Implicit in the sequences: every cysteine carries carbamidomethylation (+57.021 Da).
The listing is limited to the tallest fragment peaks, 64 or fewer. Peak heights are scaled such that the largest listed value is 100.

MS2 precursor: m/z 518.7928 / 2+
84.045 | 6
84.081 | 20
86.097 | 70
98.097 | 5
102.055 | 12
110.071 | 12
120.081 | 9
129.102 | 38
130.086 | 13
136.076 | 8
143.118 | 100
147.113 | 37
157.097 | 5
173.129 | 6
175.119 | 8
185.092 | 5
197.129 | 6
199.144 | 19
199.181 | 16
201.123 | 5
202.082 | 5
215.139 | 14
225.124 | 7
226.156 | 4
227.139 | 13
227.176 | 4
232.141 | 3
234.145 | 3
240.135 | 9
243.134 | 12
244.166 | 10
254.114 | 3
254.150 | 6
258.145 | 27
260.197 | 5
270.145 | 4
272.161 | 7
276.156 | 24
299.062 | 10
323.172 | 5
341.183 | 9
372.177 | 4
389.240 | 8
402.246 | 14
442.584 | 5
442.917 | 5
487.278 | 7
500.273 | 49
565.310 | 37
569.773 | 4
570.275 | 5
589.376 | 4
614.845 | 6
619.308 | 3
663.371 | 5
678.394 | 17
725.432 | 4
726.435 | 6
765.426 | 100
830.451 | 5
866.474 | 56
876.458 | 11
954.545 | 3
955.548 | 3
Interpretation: (ac)-KSFIN(deam)KEK (probable)
PTMs: acetylation on the N-terminus and deamidation on N5 | Chemical formula: C47H77N11O15 | Theoretical neutral mass: 1035.5601 Da | Precursor mass error: +10.6 ppm | Bonds covered: 4 of 7 | Precursor neutral mass: 1035.571 Da
Fragment matches: 147.113 y1; 276.156 y2; 866.474 y7; 258.145 b2; 129.102 y1-18; 130.086 y1-17; 240.135 b2-18; 500.273 b4-18; 143.118 a1; 84.045 E-18 immonium; 84.081 K-17 immonium; 86.097 L/I immonium; 102.055 E immonium; 120.081 F immonium

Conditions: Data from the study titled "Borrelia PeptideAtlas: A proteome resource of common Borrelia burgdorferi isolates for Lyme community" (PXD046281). Sample origin: Borreliella burgdorferi. The sample: run type: fraction series; strain: B31-5A4; extract: total proteome, high pH reversed-phase fractionation; fraction: fraction 8.